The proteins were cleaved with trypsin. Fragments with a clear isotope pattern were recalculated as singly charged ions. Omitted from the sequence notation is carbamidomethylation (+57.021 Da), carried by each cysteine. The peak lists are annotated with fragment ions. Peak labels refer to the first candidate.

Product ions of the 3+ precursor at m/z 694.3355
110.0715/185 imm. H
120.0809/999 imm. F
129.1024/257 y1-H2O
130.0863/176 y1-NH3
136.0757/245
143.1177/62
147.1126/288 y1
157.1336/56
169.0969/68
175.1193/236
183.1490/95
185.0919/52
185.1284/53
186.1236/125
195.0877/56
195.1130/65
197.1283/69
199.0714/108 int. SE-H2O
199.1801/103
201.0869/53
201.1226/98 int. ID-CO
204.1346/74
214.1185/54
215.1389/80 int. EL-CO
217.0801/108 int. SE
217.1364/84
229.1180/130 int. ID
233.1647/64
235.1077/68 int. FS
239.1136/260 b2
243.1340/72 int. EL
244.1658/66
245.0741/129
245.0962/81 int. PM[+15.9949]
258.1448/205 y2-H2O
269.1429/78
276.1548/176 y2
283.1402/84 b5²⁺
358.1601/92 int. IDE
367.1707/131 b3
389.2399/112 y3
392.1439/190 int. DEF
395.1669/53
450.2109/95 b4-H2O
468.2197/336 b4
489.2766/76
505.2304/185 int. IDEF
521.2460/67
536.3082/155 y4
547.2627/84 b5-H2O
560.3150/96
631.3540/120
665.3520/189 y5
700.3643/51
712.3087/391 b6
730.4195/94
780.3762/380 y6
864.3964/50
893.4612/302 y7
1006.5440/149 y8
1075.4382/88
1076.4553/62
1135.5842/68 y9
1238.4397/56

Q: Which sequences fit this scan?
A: THQTPM[+15.9949]FSELIDEFIEK - 99%

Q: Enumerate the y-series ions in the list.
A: y1, y2, y3, y4, y5, y6, y7, y8 and y9.

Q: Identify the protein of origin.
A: BLOC-2 complex member HPS5 homolog (LOC118271173, A0A9R0D776, Spodoptera frugiperda), residues 713 to 729 (other genes whose proteins hold it: 1).

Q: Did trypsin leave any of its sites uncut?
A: Missed cleavages: none.

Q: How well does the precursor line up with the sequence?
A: Calculation gives m/z 694.3347, hence an error of +1.1 ppm.